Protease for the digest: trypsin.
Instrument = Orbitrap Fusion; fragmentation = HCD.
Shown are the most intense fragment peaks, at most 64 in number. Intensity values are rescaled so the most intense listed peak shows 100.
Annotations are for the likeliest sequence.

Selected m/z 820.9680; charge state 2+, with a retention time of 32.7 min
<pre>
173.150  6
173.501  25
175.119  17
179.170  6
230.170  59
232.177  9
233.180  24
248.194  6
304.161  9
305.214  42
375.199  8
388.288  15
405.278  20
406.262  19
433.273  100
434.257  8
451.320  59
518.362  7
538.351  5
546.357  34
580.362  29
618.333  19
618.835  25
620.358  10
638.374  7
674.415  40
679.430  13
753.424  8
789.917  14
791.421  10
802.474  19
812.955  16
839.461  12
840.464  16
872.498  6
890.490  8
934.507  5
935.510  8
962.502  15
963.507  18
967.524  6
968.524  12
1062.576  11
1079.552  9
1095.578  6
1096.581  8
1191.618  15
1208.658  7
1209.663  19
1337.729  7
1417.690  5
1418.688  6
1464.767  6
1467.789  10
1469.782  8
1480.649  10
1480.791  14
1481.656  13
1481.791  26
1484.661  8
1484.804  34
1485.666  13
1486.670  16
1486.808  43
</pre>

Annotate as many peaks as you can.
y1 (451.320) | y2 (580.362) | y3 (679.430) | y4 (839.461) | y5 (967.524) | y6 (1095.578) | y7 (1208.658) | b1 (433.273) | b2 (546.357) | b3 (674.415) | b4 (802.474) | b5 (962.502) | a1 (405.278) | a2 (518.362) | a5 (934.507) | whole tag (305.214) | b5 isotope (963.507) | y6 isotope (1096.581)

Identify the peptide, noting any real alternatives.
[TMTpro]-QLQQC[Carbamidomethyl]VEK[TMTpro]
Certainty: 99%
Alternatives: none

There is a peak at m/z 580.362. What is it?
m/z 580.362, ion y2, the last 2 residues (EK), charge 1+.